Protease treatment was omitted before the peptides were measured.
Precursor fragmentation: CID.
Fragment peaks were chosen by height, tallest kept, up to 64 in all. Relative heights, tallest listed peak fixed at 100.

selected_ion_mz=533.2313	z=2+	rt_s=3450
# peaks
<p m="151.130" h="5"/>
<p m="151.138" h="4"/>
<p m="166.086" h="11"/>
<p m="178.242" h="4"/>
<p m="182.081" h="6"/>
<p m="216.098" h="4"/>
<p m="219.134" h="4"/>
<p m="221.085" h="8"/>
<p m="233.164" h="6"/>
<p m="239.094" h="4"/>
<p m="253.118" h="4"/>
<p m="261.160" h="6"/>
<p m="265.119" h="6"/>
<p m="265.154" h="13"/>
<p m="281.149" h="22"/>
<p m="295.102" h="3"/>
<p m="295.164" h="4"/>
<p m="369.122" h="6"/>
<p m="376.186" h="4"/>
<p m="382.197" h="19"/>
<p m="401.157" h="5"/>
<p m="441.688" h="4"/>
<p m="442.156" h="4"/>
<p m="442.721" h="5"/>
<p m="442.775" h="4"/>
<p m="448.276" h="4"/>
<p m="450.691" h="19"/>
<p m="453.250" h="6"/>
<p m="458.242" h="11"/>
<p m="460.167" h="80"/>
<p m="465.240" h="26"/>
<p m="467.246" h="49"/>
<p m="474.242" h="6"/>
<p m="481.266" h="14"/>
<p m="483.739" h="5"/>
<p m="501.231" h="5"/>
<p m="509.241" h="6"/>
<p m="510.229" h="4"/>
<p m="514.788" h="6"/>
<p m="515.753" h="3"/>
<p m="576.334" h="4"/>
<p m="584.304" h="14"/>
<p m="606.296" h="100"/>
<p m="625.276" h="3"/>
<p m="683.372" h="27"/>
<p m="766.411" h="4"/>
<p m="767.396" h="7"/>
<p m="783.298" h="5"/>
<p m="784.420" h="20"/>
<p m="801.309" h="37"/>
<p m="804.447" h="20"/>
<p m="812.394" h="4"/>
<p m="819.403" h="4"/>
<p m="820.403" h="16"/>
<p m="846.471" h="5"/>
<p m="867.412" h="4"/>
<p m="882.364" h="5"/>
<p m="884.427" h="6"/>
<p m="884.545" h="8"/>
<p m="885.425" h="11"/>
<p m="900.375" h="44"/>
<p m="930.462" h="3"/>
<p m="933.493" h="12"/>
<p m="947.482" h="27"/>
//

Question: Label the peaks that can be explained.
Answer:
166.086 → y1 +F
265.154 → y2 +V
509.241 → y4 +PM(ox)
606.296 → y5 +P
216.098 → b2 +NT
460.167 → b4 +DE
801.309 → b7 +PPM(ox)
900.375 → b8 +V
442.156 → b4-H2O
783.298 → b7-H2O
882.364 → b8-H2O
501.231 → precursor-CH4SO(2+)

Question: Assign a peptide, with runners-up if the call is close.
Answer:
1) NTDEPPM(ox)VF, 0.99
Another precursor seems to contribute: IFDLQKTSL (2+), giving y2 219.134, b2 261.160, b3 376.186, y4 448.276, y5 576.334, y7 804.447, b7 846.471